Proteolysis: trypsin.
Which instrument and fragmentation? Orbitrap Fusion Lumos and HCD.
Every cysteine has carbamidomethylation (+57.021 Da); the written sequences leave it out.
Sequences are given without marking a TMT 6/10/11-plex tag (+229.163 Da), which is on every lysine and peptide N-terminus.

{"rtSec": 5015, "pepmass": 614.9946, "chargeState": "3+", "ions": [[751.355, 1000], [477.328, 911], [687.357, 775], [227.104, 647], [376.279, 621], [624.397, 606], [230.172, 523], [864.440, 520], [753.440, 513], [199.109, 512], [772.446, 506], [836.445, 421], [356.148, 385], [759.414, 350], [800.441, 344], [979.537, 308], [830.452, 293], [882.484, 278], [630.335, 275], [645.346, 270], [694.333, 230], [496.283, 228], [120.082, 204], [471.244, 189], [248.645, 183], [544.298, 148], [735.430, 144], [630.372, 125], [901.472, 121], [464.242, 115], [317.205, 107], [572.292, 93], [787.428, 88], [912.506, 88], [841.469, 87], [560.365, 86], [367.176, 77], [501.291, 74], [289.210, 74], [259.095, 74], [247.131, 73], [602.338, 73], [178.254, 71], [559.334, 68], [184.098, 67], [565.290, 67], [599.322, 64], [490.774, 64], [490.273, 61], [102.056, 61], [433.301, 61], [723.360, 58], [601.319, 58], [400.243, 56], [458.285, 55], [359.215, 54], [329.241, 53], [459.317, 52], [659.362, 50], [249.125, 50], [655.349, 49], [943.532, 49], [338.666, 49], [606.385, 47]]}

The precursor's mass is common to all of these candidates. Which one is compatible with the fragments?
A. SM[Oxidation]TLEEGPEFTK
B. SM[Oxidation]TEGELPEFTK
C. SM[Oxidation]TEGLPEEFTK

Candidate C, SM[Oxidation]TEGLPEEFTK. Counting the matched b and y ions gives 7 for A, 9 for B and 13 for C.

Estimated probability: 0.99
Interpreted peaks: 102.056 imm(E), 120.082 imm(F), 199.109 internal-PE-CO, 227.104 internal-PE, 230.172 intact tag, 249.125 internal-FT, 259.095 internal-EE, 289.210 a1, 317.205 b1, 356.148 internal-PEE, 376.279 y1, 400.243 b2-CH4SO, 459.317 y2-H2O, 464.242 b2, 477.328 y2, 490.273 y6++, 490.774 y6++ iso1, 501.291 b3-CH4SO, 565.290 b3, 606.385 y3-H2O, 624.397 y3, 630.335 b4-CH4SO, 687.357 b5-CH4SO, 694.333 b4, 723.360 a5, 735.430 y4-H2O, 751.355 b5, 753.440 y4, 800.441 b6-CH4SO, 836.445 a6, 864.440 b6, 882.484 y5, 979.537 y6